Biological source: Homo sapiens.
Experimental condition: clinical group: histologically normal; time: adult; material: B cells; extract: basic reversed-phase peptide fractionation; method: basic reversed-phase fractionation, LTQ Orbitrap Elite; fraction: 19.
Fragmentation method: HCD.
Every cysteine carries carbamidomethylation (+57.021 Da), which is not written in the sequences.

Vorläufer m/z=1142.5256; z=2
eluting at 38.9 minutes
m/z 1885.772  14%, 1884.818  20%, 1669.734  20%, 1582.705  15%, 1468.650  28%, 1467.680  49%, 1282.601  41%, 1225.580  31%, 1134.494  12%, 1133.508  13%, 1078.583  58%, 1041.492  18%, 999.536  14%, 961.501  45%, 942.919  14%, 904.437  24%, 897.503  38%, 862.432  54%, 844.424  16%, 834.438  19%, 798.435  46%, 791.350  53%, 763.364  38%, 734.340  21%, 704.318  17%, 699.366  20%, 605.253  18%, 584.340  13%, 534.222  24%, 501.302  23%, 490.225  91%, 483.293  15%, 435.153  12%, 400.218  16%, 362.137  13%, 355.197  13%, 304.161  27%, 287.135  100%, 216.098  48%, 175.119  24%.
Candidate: TNALSQSN[+0.9840]GQGPSHLSVDGEER
Estimated confidence: 99%
PTMs: deamidation on N8
Theoretical neutral mass: 2283.0363 Da
Precursor error: +0.1 ppm
Intensity explained: 56%
From protein: E3 ubiquitin-protein ligase UBR4 (UBR4, Q5T4S7)
Protein positions: 1607-1628
Protein's organism: Homo sapiens
Precursor neutral mass: 2283.037 Da
Order taken from the database: T1-N2, S5-Q6, G9-Q10, P12-S13, G19-E20
Ions assigned:
m/z 1885.772  14% [none], 1884.818  20% [y18], 1669.734  20% [y16], 1582.705  15% [y15], 1468.650  28% [none], 1467.680  49% [y14], 1282.601  41% [y12], 1225.580  31% [y11], 1134.494  12% [none], 1133.508  13% [p-18(2+)], 1078.583  58% [none], 1041.492  18% [y9], 999.536  14% [none], 961.501  45% [none], 942.919  14% [y18(2+)], 904.437  24% [y8], 897.503  38% [none], 862.432  54% [none], 844.424  16% [none], 834.438  19% [none], 798.435  46% [none], 791.350  53% [y7], 763.364  38% [none], 734.340  21% [y14(2+)], 704.318  17% [y6], 699.366  20% [none], 605.253  18% [y5], 584.340  13% [none], 534.222  24% [none], 501.302  23% [none], 490.225  91% [y4], 483.293  15% [none], 435.153  12% [none], 400.218  16% [b4], 362.137  13% [none], 355.197  13% [none], 304.161  27% [y2], 287.135  100% [b3], 216.098  48% [b2], 175.119  24% [y1].